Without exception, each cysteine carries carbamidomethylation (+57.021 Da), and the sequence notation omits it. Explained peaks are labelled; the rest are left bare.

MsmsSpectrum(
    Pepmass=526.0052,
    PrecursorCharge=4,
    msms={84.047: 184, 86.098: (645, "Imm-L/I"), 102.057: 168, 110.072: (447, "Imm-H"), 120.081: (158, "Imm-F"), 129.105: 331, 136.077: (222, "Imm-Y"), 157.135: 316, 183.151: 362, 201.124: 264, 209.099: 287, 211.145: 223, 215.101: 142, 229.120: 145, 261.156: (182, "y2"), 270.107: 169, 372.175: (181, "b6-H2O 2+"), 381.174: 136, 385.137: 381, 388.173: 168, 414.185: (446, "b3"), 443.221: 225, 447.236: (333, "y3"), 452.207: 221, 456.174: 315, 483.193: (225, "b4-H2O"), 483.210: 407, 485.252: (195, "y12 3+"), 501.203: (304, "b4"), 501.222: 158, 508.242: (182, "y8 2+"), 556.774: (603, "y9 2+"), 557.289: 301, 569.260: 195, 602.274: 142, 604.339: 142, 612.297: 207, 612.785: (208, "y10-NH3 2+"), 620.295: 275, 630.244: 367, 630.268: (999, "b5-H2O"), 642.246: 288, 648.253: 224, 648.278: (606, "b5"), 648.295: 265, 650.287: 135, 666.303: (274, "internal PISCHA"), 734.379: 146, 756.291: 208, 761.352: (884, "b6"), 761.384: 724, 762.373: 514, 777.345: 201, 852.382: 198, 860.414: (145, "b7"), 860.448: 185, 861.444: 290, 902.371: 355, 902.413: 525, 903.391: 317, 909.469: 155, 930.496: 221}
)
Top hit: [Acetyl]-AYHSFLVEPISCHAWNK
Conf.: high
Modifications: acetylation on the N-terminus
Mass error: +1.4 ppm
Bonds covered: 9 of 16
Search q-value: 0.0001
Protein match: Actin-related protein 2/3 complex subunit 1B (ARPC1B, O15143)
Precursor neutral mass: 2099.992 Da
Order taken from the database: A1-H3, I10-A14, N16-K17

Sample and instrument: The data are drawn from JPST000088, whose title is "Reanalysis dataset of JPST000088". Biological source: Homo sapiens. Proteolysis: trypsin. Mass spectrometer: TripleTOF 5600.